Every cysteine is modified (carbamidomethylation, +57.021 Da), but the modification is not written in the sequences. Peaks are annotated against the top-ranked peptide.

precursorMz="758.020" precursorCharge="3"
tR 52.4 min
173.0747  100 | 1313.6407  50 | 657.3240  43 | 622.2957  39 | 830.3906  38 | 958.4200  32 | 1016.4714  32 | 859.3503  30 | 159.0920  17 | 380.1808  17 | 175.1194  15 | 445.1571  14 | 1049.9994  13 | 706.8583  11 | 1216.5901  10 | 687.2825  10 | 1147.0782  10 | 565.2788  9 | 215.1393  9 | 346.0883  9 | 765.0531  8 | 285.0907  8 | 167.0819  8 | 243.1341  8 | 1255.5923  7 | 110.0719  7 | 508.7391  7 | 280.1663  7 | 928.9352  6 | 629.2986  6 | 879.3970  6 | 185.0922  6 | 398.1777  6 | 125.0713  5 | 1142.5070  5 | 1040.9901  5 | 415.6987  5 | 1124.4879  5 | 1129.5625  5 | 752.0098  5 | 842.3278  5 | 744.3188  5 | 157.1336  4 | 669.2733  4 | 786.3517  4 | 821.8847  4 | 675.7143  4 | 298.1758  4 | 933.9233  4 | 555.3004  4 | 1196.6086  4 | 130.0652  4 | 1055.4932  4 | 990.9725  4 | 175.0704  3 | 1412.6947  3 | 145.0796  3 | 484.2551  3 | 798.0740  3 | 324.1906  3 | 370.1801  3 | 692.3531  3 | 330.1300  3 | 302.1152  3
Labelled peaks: imm. H at 110.0719; imm. W at 159.0920; PS-H2O internal at 167.0819; y(1) at 175.1194; PS internal at 185.0922; EI-CO internal at 215.1393; EI internal at 243.1341; PSL-H2O internal at 280.1663; b(2)-H2O at 285.0907; PSL internal at 298.1758; VDD internal at 330.1300; DDD internal at 346.0883; y(6) 2+ at 380.1808; b(3)-H2O at 398.1777; y(7) 2+ at 415.6987; VDDD internal at 445.1571; PSLW internal at 484.2551; y(8) 2+ at 508.7391; y(4) at 565.2788; y(5) at 622.2957; y(11) 2+ at 657.3240; PSLWAH internal at 692.3531; y(12) 2+ at 706.8583; precursor-H2O 3+ at 752.0098; y(14) 2+ at 821.8847; y(7) at 830.3906; b(7)-H2O at 842.3278; y(15) 2+ at 879.3970; y(16) 2+ at 928.9352; y(8) at 1016.4714; y(18)-H2O 2+ at 1040.9901; y(18) 2+ at 1049.9994; y(9) at 1129.5625; y(10) at 1216.5901; y(11) at 1313.6407
Candidate: [Acetyl]-MEIVDDDVPSLWAHGFQDR
Confidence: high, 99%
Monoisotopic mass: 2271.0266 Da
Explained intensity: 60%
Bonds covered: 14 of 18
Organism: Homo sapiens
Observed mass: 2271.038 Da

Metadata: Species sampled: Homo sapiens. Digestion was done with trypsin. The experiment used HCD for fragmentation.